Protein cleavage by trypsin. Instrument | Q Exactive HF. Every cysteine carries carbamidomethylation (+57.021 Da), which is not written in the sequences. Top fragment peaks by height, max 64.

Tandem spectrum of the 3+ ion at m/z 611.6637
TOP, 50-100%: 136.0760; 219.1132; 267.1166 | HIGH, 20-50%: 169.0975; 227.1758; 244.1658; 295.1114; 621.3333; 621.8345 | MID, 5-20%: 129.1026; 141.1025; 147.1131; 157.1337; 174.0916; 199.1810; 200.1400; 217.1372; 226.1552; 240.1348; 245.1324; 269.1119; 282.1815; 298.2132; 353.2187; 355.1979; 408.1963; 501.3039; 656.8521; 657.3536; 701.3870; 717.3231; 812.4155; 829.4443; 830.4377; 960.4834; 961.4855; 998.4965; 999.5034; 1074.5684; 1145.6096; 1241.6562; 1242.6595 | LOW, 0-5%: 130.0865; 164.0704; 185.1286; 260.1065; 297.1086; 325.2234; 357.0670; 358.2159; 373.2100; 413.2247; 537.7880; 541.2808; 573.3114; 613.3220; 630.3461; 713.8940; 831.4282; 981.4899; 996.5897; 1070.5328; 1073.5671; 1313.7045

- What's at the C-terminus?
  Lysine (K)

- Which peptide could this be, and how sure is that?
  * YMILAPAIMQAEKEPK, 0.99

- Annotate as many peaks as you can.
  129.1026 = y1-H2O, 130.0865 = y1-NH3, 136.0760 = Y immonium, 147.1131 = y1, 226.1552 = y2-H2O, 240.1348 = internal APA, 244.1658 = y2, 267.1166 = a2, 282.1815 = internal LAP, 295.1114 = b2, 298.2132 = internal ILA, 353.2187 = internal LAPA, 355.1979 = y3-H2O, 358.2159 = internal MIL, 373.2100 = y3, 408.1963 = b3, 413.2247 = internal PAIM, 501.3039 = y4, 541.2808 = internal PAIMQ, 613.3220 = y5-NH3, 621.3333 = y11²⁺, 630.3461 = y5, 656.8521 = y12²⁺, 701.3870 = y6, 812.4155 = y7-NH3, 829.4443 = y7, 960.4834 = y8, 961.4855 = y8 iso1, 1073.5671 = y9, 1241.6562 = y11

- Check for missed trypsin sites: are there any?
  1 in total, after K13.

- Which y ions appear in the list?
  y1, y2, y3, y4, y5, y6, y7, y8, y9, y11 and y12.

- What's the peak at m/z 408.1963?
  m/z 408.1963 is labelled b3, which refers to the first 3 residues (YMI), charge 1+.